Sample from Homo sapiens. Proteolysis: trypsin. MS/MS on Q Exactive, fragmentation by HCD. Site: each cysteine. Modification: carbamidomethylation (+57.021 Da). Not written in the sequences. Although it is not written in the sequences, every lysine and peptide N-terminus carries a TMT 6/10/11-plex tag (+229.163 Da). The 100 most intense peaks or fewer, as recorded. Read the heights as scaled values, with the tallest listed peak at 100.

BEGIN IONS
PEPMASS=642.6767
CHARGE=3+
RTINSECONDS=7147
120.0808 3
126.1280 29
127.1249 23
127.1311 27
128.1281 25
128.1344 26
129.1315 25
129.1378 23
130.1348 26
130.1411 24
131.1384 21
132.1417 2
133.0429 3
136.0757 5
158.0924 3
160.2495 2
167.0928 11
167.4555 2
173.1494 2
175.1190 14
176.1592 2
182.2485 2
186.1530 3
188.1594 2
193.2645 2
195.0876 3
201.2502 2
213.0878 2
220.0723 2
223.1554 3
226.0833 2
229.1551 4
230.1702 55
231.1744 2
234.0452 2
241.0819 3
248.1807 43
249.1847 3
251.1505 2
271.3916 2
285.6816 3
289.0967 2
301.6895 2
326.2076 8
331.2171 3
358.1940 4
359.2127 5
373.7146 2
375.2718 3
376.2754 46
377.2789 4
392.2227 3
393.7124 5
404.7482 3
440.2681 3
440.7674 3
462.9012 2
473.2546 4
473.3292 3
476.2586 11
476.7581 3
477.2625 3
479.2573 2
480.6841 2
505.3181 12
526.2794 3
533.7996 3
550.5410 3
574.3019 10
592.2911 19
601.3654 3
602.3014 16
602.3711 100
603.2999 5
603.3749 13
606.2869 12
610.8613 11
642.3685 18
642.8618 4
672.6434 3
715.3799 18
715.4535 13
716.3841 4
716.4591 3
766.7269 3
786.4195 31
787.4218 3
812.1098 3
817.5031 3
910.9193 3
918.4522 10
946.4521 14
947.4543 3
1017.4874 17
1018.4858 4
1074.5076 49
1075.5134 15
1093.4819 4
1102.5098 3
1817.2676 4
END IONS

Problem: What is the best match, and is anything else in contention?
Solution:
#1 ENELACAGHLPEK: 0.99

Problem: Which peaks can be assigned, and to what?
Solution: 376.2754 [y(1)], 505.3181 [y(2)], 602.3711 [y(3)], 301.6895 [y(3)²⁺], 715.4535 [y(4)], 359.2127 [b(1)], 473.2546 [b(2)], 602.3014 [b(3)], 715.3799 [b(4)], 786.4195 [b(5)], 946.4521 [b(6)], 1017.4874 [b(7)], 1074.5076 [b(8)], 606.2869 [b(9)²⁺], 331.2171 [a(1)], 574.3019 [a(3)], 918.4522 [a(6)], 167.0928 [internal GH-CO], 195.0876 [internal GH], 223.1554 [internal HL-CO], 251.1505 [internal HL], 289.0967 [internal CAG], 133.0429 [Imm-C(cam)], 230.1702 [cleaved tag], 126.1280 [reporter], 127.1249 [reporter], 127.1311 [reporter], 128.1281 [reporter], 128.1344 [reporter], 129.1315 [reporter], 129.1378 [reporter], 130.1348 [reporter], 130.1411 [reporter], 131.1384 [reporter], 132.1417 [reporter M+1], 231.1744 [cleaved tag M+1], 377.2789 [y(1) M+1], 603.2999 [b(3) M+1], 603.3749 [y(3) M+1], 716.3841 [b(4) M+1], 716.4591 [y(4) M+1], 787.4218 [b(5) M+1], 947.4543 [b(6) M+1], 1018.4858 [b(7) M+1], 1075.5134 [b(8) M+1]

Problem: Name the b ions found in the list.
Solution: b1, b2, b3, b4, b5, b6, b7, b8 and b9.